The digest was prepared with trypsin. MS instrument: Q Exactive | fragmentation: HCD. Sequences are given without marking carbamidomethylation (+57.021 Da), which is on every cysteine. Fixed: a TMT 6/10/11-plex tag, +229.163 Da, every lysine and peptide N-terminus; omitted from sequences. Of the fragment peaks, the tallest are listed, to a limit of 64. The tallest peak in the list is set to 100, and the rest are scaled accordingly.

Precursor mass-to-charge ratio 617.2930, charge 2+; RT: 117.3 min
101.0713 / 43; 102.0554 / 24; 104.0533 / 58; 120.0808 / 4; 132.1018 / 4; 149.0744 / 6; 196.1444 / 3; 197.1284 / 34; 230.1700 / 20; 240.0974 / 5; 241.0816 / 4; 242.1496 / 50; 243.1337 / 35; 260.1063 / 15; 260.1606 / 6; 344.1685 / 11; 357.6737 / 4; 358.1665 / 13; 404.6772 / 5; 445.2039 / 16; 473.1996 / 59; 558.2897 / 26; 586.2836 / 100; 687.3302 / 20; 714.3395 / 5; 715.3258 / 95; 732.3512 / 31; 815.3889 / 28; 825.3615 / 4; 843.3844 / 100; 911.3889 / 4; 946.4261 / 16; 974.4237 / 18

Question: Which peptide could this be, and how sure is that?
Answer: Y(ph)LEQMQI
Estimated probability: 0.99

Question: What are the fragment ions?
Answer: imm(Q) (101.0713) | imm(E) (102.0554) | imm(M) (104.0533) | y1 (132.1018) | whole tag (230.1700) | y2-H2O (242.1496) | y2-NH3 (243.1337) | int(QM) (260.1063) | y2 (260.1606) | a1 (445.2039) | b1 (473.1996) | a2 (558.2897) | b2 (586.2836) | a3 (687.3302) | b3 (715.3258) | a4 (815.3889) | b4 (843.3844) | a5 (946.4261) | b5 (974.4237)

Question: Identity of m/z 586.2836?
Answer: At m/z 586.2836: b2, corresponding to the first 2 residues (YL), charge 1+.

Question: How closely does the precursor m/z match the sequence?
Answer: Taking 617.2930 as the calculated m/z, the error equals -0.1 ppm.